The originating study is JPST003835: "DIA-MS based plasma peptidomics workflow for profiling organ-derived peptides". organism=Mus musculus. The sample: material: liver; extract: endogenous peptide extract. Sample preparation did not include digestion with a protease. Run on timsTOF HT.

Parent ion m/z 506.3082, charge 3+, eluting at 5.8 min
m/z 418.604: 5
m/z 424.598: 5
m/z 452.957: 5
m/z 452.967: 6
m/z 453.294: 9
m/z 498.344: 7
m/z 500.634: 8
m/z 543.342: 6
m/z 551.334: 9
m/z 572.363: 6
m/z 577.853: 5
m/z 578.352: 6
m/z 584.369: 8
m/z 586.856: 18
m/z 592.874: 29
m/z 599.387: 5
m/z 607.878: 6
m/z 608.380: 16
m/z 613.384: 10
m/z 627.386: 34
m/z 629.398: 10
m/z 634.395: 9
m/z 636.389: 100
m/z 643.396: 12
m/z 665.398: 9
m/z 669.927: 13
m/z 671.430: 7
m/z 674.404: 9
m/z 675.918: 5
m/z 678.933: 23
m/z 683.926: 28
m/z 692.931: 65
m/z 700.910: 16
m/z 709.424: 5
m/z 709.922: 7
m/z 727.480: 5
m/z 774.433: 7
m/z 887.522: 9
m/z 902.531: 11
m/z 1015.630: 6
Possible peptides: {"VAAKKTKKSLESIN": "99%"}
Molecular formula: C66H121N19O21; Precursor error: +2.8 ppm; Share of listed intensity explained: 57%; Organism: Mus musculus; Order not shown by the fragments: A2-K5, K8-E11
Matched peaks:
m/z 418.604: 5 "?"
m/z 424.598: 5 "?"
m/z 452.957: 5 "?"
m/z 452.967: 6 "?"
m/z 453.294: 9 "?"
m/z 498.344: 7 "b5"
m/z 500.634: 8 "parent-NH3(3+)"
m/z 543.342: 6 "?"
m/z 551.334: 9 "?"
m/z 572.363: 6 "?"
m/z 577.853: 5 "?"
m/z 578.352: 6 "?"
m/z 584.369: 8 "?"
m/z 586.856: 18 "?"
m/z 592.874: 29 "b11(2+)"
m/z 599.387: 5 "b6"
m/z 607.878: 6 "?"
m/z 608.380: 16 "?"
m/z 613.384: 10 "?"
m/z 627.386: 34 "b12-H2O(2+)"
m/z 629.398: 10 "?"
m/z 634.395: 9 "?"
m/z 636.389: 100 "b12(2+)"
m/z 643.396: 12 "?"
m/z 665.398: 9 "y12-NH3(2+)"
m/z 669.927: 13 "?"
m/z 671.430: 7 "?"
m/z 674.404: 9 "?"
m/z 675.918: 5 "?"
m/z 678.933: 23 "?"
m/z 683.926: 28 "b13-H2O(2+)"
m/z 692.931: 65 "b13(2+)"
m/z 700.910: 16 "y13-NH3(2+)"
m/z 709.424: 5 "y13(2+)"
m/z 709.922: 7 "y13(2+) 13C"
m/z 727.480: 5 "b7"
m/z 774.433: 7 "?"
m/z 887.522: 9 "?"
m/z 902.531: 11 "?"
m/z 1015.630: 6 "?"